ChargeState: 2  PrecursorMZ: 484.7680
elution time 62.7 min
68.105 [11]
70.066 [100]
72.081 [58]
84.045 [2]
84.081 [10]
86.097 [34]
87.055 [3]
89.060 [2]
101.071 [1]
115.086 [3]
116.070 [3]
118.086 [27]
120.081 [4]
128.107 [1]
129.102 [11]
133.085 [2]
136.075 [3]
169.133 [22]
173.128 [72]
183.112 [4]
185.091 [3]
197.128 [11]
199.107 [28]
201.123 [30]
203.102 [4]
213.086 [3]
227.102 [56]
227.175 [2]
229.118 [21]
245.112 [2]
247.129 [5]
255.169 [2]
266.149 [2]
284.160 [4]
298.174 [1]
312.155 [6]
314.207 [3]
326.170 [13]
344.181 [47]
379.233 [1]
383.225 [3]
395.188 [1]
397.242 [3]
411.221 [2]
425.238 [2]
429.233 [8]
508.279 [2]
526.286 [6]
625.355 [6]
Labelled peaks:
* 118.086 = y1
* 247.129 = y2
* 344.181 = y3
* 201.123 = b2
* 314.207 = b3
* 429.233 = b4
* 526.286 = b5
* 625.355 = b6
* 229.118 = y2-H2O
* 326.170 = y3-H2O
* 425.238 = y4-H2O
* 183.112 = b2-H2O
* 411.221 = b4-H2O
* 508.279 = b5-H2O
* 173.128 = a2
* 169.133 = internal-PV-CO
* 185.091 = internal-DP-CO
* 197.128 = internal-PV
* 199.107 = internal-PE-CO
* 213.086 = internal-DP
* 227.102 = internal-PE
* 227.175 = internal-LL
* 312.155 = internal-DPV
* 70.066 = imm(P)
* 72.081 = imm(V)
* 84.045 = imm(E-H2O)
* 86.097 = imm(L/I)
Peptide matches:
  SLLDPVPEV	99%
PTMs: none | Formula: C44H73N9O15 | Calculated mass: 967.5226 Da | Precursor error: -1.2 ppm | Cleavages seen: 7 of 8 | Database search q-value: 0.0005 | From protein: Stalled ribosome sensor GCN1 (GCN1, Q92616) | Position in protein: 1665-1673 | Protein's organism: Homo sapiens | Order not shown by the fragments: S1-L2

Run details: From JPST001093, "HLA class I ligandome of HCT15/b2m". The sample material stems from Homo sapiens. Immunopeptidomics study profiling the HLA class I ligandome (peptides presented by HLA class I) of the colorectal cancer cell line HCT15 carrying beta-2-microglobulin (HCT15/b2m). HLA class I complexes were immunoprecipitated with the W6/32 antibody and the eluted peptides analysed by LC-MS/MS; a single run is deposited. Note that the peptides were measured with no protease digestion. These spectra were measured on Q Exactive.